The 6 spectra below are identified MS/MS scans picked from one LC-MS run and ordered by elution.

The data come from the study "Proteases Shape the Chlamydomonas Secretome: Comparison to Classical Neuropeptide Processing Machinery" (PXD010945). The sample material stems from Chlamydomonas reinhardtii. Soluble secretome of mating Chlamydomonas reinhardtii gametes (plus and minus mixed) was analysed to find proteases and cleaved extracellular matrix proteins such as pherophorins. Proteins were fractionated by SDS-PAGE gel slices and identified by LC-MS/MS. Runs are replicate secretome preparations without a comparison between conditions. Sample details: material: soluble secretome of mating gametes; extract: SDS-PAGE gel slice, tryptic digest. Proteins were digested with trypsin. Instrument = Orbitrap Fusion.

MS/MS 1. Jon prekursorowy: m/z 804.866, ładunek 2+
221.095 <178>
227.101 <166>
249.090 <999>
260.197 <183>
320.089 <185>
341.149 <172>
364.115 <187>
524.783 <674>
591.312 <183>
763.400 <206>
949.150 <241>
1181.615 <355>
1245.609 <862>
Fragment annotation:
y2 +IK	260.197
y7	763.400
y11	1245.609
b2 +M[Oxidation]T	249.090
b3 +D	364.115
y11-CH4SO	1181.615
a2	221.095
internal-PE	227.101
Peptide: M[Oxidation]TDPEQQM[Oxidation]GADIIK
P(correct): 0.90
Alternatives: -
Chemical formula: C65H109N17O26S2 | Calculated monoisotopic mass: 1607.7171 Da | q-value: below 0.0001 | Residues the ladder does not order: M1-T2, P4-Q7, M8-I12, I13-K14

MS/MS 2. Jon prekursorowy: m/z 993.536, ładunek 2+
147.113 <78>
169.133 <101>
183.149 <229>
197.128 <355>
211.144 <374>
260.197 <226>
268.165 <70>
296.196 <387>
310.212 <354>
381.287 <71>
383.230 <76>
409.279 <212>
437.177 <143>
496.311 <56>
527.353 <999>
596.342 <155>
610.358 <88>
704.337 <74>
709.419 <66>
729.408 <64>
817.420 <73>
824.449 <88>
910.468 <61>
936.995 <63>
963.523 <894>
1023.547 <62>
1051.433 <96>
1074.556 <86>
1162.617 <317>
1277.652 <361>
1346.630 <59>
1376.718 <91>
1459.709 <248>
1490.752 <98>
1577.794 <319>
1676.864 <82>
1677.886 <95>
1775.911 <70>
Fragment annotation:
y1 +K	147.113
y2 +I	260.197
y5 +PAV	527.353
y7 +SD	729.408
y9 +PH	963.523
y11 +AQ	1162.617
y12 +D	1277.652
y13 +V	1376.718
y14 +N	1490.752
y15 +S	1577.794
y16 +V	1676.864
y17 +V	1775.911
y18²⁺ +P	936.995
b2 +IP	211.144
b3 +V	310.212
b4 +V	409.279
b5 +S	496.311
b6 +N	610.358
b7 +V	709.419
b8 +D	824.449
b10 +AQ	1023.547
b14	1459.709
y10-NH3	1074.556
a2	183.149
a4	381.287
internal-PV-CO	169.133
internal-PV	197.128
internal-PAV	268.165
internal-PVV	296.196
internal-PVVS	383.230
internal-PHSD	437.177
internal-PVVSNV	596.342
Peptide: IPVVSNVDAQPHSDPAVIK
P(correct): 0.99
Alternatives: -
Chemical formula: C88H144N24O28 | Calculated monoisotopic mass: 1985.0582 Da | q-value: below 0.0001 | Residues the ladder does not order: A9-Q10, P11-H12, S13-D14, P15-V17

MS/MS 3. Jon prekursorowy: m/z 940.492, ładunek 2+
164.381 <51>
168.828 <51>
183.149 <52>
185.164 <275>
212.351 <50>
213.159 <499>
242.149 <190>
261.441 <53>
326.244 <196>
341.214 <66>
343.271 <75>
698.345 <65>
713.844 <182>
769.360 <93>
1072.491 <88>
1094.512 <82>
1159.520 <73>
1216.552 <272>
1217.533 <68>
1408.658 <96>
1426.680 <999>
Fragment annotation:
y6	698.345
y10	1072.491
y11 +S	1159.520
y12 +G	1216.552
y14 +PI	1426.680
y14²⁺	713.844
b2 +LV	213.159
b3 +L	326.244
y14-H2O	1408.658
y15-NH3²⁺	769.360
a2	185.164
internal-LQ	242.149
Peptide: LVLQPIGSGSTEHLDGEK
P(correct): 0.90
Alternatives: -
Chemical formula: C81H134N22O29 | Calculated monoisotopic mass: 1878.9687 Da | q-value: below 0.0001 | Residues the ladder does not order: L1-V2, P5-I6, G9-E12, H13-K18

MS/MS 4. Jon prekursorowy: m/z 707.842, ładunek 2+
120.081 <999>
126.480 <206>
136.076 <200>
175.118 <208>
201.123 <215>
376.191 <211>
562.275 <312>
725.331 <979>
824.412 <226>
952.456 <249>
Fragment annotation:
y1 +R	175.118
y4 +WNS	562.275
y5 +Y	725.331
y6 +V	824.412
y7 +Q	952.456
b3 +LDF	376.191
a2	201.123
imm. F	120.081
imm. Y	136.076
Peptide: LDFSQVYWNSR
P(correct): 0.99
Alternatives: -
Chemical formula: C65H91N17O19 | Calculated monoisotopic mass: 1413.6677 Da | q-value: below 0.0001 | Residues the ladder does not order: L1-F3, W8-S10

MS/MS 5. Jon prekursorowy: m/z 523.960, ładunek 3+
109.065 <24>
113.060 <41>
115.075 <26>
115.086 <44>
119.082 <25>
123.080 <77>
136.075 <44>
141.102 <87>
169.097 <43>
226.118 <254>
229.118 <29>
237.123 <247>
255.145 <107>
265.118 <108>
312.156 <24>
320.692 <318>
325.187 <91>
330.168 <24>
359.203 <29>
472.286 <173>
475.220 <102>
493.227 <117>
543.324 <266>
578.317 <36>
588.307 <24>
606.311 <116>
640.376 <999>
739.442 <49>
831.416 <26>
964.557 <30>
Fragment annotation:
y3 +SPR	359.203
y4 +L	472.286
y5 +A	543.324
y6 +P	640.376
y6²⁺	320.692
y7 +V	739.442
y9 +PQ	964.557
b2 +TY	265.118
b4 +ID	493.227
b5 +L	606.311
b7 +PQ	831.416
y2-NH3	255.145
b4-H2O	475.220
b5-H2O	588.307
a2	237.123
a5	578.317
internal-PA-CO	141.102
internal-PA	169.097
internal-PQ	226.118
internal-ID	229.118
internal-PQV	325.187
imm. Y	136.075
Peptide: TYIDLPQVPALSPR
P(correct): 0.99
Alternatives: -
Chemical formula: C72H116N18O21 | Calculated monoisotopic mass: 1568.8562 Da | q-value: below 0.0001 | Residues the ladder does not order: T1-Y2, I3-D4, P6-Q7, S12-R14

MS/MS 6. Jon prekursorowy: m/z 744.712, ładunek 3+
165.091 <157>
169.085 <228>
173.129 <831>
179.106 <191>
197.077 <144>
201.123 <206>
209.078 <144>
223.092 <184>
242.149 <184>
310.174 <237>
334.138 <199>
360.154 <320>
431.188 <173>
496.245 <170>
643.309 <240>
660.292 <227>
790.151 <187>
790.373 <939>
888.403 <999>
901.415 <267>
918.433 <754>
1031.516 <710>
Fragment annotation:
y2 +YK	310.174
y4 +DA	496.245
y5 +F	643.309
y6 +F	790.373
y7 +Q	918.433
y8 +I	1031.516
b2 +SL	201.123
y7-NH3	901.415
a2	173.129
internal-QL	242.149
internal-FDA	334.138
internal-PFD	360.154
internal-PFDA	431.188
Peptide: SLPFDATQLDIIQFFDAYK
P(correct): 0.90
Alternatives: -
Chemical formula: C106H154N22O31 | Calculated monoisotopic mass: 2231.1150 Da | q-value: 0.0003 | Residues the ladder does not order: S1-L2, P3-I11, D16-A17, Y18-K19